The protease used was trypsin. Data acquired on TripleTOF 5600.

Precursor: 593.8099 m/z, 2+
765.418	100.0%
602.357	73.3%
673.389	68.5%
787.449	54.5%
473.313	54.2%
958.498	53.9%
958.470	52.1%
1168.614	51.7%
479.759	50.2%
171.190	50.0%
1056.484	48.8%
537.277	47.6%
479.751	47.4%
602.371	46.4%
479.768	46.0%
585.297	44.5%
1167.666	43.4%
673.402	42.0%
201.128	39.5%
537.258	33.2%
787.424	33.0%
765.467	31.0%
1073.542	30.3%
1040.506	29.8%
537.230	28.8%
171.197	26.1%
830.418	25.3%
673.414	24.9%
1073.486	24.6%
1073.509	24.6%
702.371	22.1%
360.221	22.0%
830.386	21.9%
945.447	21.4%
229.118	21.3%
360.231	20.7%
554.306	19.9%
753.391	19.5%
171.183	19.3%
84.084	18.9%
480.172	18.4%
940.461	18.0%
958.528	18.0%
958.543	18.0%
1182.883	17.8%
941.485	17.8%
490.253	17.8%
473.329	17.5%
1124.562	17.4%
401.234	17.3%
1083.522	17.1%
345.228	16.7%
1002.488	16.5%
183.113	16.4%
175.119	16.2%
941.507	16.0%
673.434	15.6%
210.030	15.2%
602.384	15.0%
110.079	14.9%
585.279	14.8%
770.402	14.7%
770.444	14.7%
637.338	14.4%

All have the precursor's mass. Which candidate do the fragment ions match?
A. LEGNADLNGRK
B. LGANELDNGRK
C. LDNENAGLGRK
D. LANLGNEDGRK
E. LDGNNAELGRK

E fits best. The number of matched b and y ions is 4 for A, 4 for B, 8 for C, 5 for D and 11 for E.

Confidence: 0.99
Marked peaks:
mz,ion
360.231,y_3
473.313,y_4
602.357,y_5
673.402,y_6
787.449,y_7
958.498,y_9
479.759,y_9++
1073.542,y_10
537.277,y_10++
229.118,b_2
1040.506,b_10
770.402,y_7-NH3
941.485,y_9-NH3
585.297,precursor-NH3++